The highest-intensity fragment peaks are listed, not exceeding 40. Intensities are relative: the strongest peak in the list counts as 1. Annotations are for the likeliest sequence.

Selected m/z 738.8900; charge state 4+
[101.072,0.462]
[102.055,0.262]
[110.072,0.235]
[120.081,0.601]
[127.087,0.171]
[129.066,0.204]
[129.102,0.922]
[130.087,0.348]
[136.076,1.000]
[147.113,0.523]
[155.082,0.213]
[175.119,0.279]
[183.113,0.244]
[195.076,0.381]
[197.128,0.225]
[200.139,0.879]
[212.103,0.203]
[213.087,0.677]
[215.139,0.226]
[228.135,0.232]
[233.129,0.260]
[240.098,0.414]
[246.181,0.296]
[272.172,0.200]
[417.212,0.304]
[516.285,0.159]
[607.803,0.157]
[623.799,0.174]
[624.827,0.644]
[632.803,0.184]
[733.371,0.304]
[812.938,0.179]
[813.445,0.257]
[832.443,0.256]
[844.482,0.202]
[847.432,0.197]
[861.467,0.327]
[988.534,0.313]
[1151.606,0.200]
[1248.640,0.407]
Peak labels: 147.11: y1; 812.94: y14²⁺; 861.47: y15²⁺; 129.10: y1-H2O; 130.09: y1-NH3; 240.10: b2-NH3; 417.21: b9-H2O²⁺; 607.80: b13-NH3²⁺; 101.07: a1; 102.06: Imm-E; 813.45: y14²⁺ 13C
First choice: QQAGPGPSKGPPEPPPVQLELEDKDTLK
P(correct): 0.60
Other candidates: anything else (confidence 0.40)

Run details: Sampled organism(s): Homo sapiens. The sample: material: peripheral blood mononuclear cells; treatment: untreated control; extract: nuclear proteins; method: Q Exactive LC-MS/MS. The enzyme used for digestion was trypsin. The peptide ions were fragmented by HCD.